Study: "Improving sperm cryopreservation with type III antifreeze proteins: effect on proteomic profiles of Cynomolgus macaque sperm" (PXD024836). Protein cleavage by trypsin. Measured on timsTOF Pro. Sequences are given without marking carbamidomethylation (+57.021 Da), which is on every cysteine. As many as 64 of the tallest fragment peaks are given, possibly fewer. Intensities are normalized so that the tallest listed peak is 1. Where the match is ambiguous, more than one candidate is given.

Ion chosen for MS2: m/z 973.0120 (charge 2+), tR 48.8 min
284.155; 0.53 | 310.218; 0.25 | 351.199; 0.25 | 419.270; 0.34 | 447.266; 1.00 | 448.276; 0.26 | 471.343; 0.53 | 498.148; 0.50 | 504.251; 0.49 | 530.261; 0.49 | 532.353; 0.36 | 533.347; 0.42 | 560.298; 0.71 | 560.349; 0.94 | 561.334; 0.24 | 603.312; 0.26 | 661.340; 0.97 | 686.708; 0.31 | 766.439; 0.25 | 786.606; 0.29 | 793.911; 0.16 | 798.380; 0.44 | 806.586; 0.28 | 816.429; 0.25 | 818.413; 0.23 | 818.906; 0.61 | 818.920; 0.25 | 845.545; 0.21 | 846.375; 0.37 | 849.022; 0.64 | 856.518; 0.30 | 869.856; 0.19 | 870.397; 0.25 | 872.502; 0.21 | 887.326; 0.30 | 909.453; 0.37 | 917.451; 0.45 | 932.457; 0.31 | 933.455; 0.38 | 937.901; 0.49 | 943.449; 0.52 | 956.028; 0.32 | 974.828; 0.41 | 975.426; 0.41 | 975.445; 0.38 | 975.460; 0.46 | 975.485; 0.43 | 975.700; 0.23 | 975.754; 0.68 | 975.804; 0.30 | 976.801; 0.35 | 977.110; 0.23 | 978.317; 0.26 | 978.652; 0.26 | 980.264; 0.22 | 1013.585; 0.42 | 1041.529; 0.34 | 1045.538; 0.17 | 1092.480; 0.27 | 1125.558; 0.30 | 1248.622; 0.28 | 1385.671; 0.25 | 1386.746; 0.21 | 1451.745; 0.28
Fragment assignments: {"y5": 560.298, "y6": 661.340, "y9": 932.457, "y10": 1045.538, "y13": 1385.671, "y15^2+": 818.413, "b4": 447.266, "b5": 560.349, "a4": 419.270, "a5": 532.353, "y15^2+ M+1": 818.920}
Assignment: PIVHLPENIGVDTPTQSK
Chance of being right: 90%
Error: -11.4 ppm
Intensity explained: 23%
Bond coverage: 7 of 17
Observed mass: 1944.009 Da
Peptide ends: one end was not made by the enzyme